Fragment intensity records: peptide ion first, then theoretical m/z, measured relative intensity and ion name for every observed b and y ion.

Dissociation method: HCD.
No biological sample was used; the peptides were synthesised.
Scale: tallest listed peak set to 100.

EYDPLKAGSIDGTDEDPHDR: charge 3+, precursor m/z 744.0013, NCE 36
175.119 | 15.0 y1
214.106 | 2.0 y3^2+
262.632 | 13.0 y4^2+
290.146 | 6.0 y2
293.113 | 2.0 b2
427.205 | 8.0 y3
442.181 | 2.0 y7^2+
521.215 | 2.0 y9^2+
524.258 | 100.0 y4
618.277 | 2.0 b5
639.284 | 7.0 y5
768.327 | 9.0 y6
806.864 | 3.0 y15^2+
817.409 | 2.0 b7
883.354 | 11.0 y7
911.932 | 2.0 y17^2+
961.463 | 2.0 b9
984.402 | 3.0 y8
1041.423 | 10.0 y9
1156.450 | 8.0 y10
1413.588 | 2.0 y13
1484.625 | 3.0 y14

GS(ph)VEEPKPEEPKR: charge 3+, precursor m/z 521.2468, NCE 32
175.119 | 11.0 y1
200.637 | 5.0 y3^2+
225.027 | 1.0 b2
303.214 | 1.0 y2
378.206 | 57.0 y6^2+
400.267 | 20.0 y3
442.253 | 8.0 y7^2+
490.780 | 64.0 y8^2+
529.309 | 12.0 y4
555.301 | 11.0 y9^2+
619.822 | 78.0 y10^2+
658.352 | 10.0 y5
669.357 | 5.0 y11^2+
755.405 | 100.0 y6
883.500 | 3.0 y7
980.552 | 7.0 y8

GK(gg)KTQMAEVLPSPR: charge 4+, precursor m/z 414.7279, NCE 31
175.119 | 8.0 y1
228.632 | 20.0 y4^2+
272.172 | 10.0 y2
300.167 | 4.0 b2
329.188 | 1.0 b5^2+
359.204 | 11.0 y3
394.708 | 3.0 b6^2+
430.226 | 7.0 b7^2+
456.257 | 100.0 y4
494.748 | 15.0 b8^2+
544.282 | 5.0 b9^2+
569.341 | 2.0 y5
657.368 | 4.0 b5
788.408 | 6.0 b6
859.445 | 3.0 b7
988.488 | 13.0 b8
1087.556 | 1.0 b9

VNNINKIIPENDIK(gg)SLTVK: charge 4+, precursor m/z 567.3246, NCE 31
147.113 | 9.0 y1
214.119 | 8.0 b2
246.181 | 4.0 y2
328.162 | 4.0 b3
347.229 | 6.0 y3
395.245 | 3.0 y6^2+
398.737 | 2.0 b7^2+
441.246 | 3.0 b4
451.787 | 5.0 y7^2+
453.249 | 3.0 y11^3+
460.313 | 3.0 y4
509.301 | 3.0 y8^2+
547.345 | 15.0 y5
555.289 | 3.0 b5
566.322 | 3.0 y9^2+
630.843 | 2.0 y10^2+
647.046 | 3.0 y16^3+
679.370 | 100.0 y11^2+
683.383 | 10.0 b6
685.060 | 5.0 y17^3+
723.074 | 5.0 y18^3+
735.912 | 9.0 y12^2+
789.483 | 19.0 y6
796.468 | 29.0 b7
856.501 | 1.0 y14^2+
902.567 | 5.0 y7
909.552 | 8.0 b8
913.523 | 2.0 y15^2+
1017.594 | 4.0 y8
1131.637 | 6.0 y9
1260.679 | 3.0 y10
1357.732 | 4.0 y11

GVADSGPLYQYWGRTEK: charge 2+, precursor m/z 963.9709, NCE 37
147.113 | 13.0 y1
157.097 | 92.0 b2
228.134 | 18.0 b3
276.155 | 6.0 y2
343.161 | 10.0 b4
377.203 | 11.0 y3
430.193 | 4.0 b5
487.215 | 4.0 b6
533.304 | 11.0 y4
590.326 | 56.0 y5
615.799 | 5.0 y9^2+
697.352 | 3.0 b8
720.867 | 11.0 y11^2+
749.378 | 6.0 y12^2+
776.405 | 64.0 y6
792.894 | 5.0 y13^2+
939.468 | 100.0 y7
1067.527 | 80.0 y8
1230.590 | 78.0 y9
1343.674 | 14.0 y10
1440.727 | 37.0 y11
1497.749 | 25.0 y12
1584.781 | 17.0 y13
1699.807 | 7.0 y14
1770.845 | 5.0 y15